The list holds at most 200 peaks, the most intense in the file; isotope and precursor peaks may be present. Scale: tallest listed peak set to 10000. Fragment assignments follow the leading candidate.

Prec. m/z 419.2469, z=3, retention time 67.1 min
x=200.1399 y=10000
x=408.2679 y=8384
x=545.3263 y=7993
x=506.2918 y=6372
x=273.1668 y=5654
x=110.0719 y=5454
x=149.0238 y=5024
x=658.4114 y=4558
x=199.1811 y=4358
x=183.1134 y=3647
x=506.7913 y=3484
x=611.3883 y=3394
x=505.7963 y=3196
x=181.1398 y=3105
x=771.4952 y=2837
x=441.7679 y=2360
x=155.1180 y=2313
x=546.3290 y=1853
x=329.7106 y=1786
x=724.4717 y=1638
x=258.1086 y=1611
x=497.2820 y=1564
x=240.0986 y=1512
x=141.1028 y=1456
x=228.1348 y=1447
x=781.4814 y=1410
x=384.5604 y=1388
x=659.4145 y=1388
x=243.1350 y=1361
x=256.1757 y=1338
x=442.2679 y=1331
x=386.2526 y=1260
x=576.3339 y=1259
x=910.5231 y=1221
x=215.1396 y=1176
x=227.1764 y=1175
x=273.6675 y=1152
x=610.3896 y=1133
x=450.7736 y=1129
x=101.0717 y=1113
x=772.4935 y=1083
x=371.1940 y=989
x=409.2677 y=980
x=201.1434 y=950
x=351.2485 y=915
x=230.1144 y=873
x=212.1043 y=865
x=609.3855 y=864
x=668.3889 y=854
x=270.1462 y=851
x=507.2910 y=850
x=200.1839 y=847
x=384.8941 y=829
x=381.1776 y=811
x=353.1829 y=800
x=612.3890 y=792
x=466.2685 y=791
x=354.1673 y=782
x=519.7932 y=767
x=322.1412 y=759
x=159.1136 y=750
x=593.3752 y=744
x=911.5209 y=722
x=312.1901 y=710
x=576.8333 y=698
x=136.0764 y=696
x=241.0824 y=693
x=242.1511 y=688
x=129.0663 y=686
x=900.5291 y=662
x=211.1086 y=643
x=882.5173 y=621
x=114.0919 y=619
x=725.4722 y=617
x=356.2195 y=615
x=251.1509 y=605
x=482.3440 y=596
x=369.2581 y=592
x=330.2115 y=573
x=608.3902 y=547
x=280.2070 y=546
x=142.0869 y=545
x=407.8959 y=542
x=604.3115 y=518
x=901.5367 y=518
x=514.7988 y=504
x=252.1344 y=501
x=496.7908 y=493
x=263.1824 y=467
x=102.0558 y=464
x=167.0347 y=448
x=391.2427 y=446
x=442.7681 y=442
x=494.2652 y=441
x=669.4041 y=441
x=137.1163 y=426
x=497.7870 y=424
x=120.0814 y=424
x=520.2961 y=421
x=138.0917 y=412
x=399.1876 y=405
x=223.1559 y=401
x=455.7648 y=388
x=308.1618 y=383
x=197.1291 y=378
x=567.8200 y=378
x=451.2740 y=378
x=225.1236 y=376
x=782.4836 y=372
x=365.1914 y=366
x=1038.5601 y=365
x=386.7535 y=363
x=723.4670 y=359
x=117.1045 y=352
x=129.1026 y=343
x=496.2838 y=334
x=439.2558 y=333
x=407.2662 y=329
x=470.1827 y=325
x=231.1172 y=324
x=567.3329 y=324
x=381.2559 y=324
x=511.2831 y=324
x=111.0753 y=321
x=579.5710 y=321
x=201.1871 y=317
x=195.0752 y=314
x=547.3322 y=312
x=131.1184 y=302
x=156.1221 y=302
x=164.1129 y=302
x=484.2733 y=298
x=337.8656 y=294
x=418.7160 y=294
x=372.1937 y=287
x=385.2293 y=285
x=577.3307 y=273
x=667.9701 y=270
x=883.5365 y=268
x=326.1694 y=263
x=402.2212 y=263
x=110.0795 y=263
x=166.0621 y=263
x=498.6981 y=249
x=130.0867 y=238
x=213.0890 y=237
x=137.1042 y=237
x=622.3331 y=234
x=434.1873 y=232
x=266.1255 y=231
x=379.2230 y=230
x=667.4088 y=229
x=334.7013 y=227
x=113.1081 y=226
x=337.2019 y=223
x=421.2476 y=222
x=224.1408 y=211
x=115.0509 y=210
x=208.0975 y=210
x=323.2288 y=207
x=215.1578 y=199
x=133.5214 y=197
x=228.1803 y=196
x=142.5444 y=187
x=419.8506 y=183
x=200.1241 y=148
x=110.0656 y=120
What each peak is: 181.1398 y1; 280.2070 y2; 351.2485 y3; 408.2679 y4; 545.3263 y5; 273.1668 y5++; 658.4114 y6; 329.7106 y6++; 771.4952 y7; 386.2526 y7++; 450.7736 y8++; 514.7988 y9++; 228.1348 b2; 164.1129 y1-NH3; 263.1824 y2-NH3; 391.2427 y4-NH3; 441.7679 y8-H2O++; 505.7963 y9-H2O++; 506.2918 y9-NH3++; 211.1086 b2-NH3; 200.1399 a2; 129.0663 int. GA; 199.1811 int. IL-CO; 215.1396 int. EI-CO; 223.1559 int. LH-CO; 225.1236 int. EI-H2O; 227.1764 int. IL; 230.1144 int. QE-CO; 240.0986 int. QE-H2O; 242.1511 int. LQ; 243.1350 int. EI; 251.1509 int. LH; 258.1086 int. QE; 266.1255 int. HGA; 353.1829 int. LQE-H2O; 356.2195 int. EIL; 365.1914 int. HGAV; 371.1940 int. LQE; 101.0717 immonium Q; 102.0558 immonium E; 110.0719 immonium H; 111.0753 immonium H 13C; 200.1839 int. IL-CO 13C; 201.1434 a2 13C; 228.1803 int. IL 13C; 231.1172 int. QE-CO 13C; 273.6675 y5++ 13C; 330.2115 y6++ 13C; 372.1937 int. LQE 13C; 386.7535 y7++ 13C; 409.2677 y4 13C; 442.2679 y8-H2O++ 13C; 442.7681 y8-H2O++ 13C2; 451.2740 y8++ 13C; 506.7913 y9-NH3++ 13C; 507.2910 y9-NH3++ 13C2; 546.3290 y5 13C; 547.3322 y5 13C2; 659.4145 y6 13C; 772.4935 y7 13C
Best hit: NLQEILHGAVR[Label:13C(6)] (confidence 99%)
Mods: a heavy SILAC label on R11
Theoretical neutral mass: 1254.7140 Da
Precursor error: +3.9 ppm
Share of listed intensity explained: 61%
Cleavages seen: 9 of 10
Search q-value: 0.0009
From protein: Epidermal growth factor receptor (EGFR, P00533)
Location: 139-149
Protein's organism: Homo sapiens
Observed mass: 1254.719 Da

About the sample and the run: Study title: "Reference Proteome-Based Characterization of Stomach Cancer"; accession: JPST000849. Taxonomy: Homo sapiens. Experimental condition: strain: SNU-16; material: cells; health: stomach cancer; fraction: fraction 6. The protease here was trypsin. Instrument used: Q Exactive. Fragmentation used: HCD.